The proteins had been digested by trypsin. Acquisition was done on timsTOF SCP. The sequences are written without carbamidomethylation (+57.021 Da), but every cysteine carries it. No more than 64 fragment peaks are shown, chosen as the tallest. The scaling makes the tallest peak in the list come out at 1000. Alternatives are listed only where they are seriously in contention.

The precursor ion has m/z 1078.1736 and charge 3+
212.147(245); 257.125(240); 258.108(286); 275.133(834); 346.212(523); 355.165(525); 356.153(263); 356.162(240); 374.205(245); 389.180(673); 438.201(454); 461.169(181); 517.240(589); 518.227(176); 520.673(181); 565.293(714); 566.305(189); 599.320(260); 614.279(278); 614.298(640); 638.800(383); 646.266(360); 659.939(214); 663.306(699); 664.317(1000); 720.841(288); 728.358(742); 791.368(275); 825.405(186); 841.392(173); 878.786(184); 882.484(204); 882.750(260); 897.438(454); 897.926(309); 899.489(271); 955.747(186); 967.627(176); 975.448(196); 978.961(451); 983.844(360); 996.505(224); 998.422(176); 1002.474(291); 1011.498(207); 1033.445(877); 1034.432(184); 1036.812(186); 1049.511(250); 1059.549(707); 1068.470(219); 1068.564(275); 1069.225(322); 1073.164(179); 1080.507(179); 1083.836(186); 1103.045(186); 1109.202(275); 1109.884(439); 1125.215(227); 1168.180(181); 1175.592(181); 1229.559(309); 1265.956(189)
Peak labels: 275.133 (y2), 438.201 (y3), 663.306 (y5), 791.368 (y6), 1033.445 (b9), 1229.559 (b11), 257.125 (y2-H2O), 258.108 (y2-NH3)
Proposed sequence: FGYGYGPYQPVPEQPLYPQPYQPQYQQ (toss-up, 60%)
Measured neutral mass: 3231.499 Da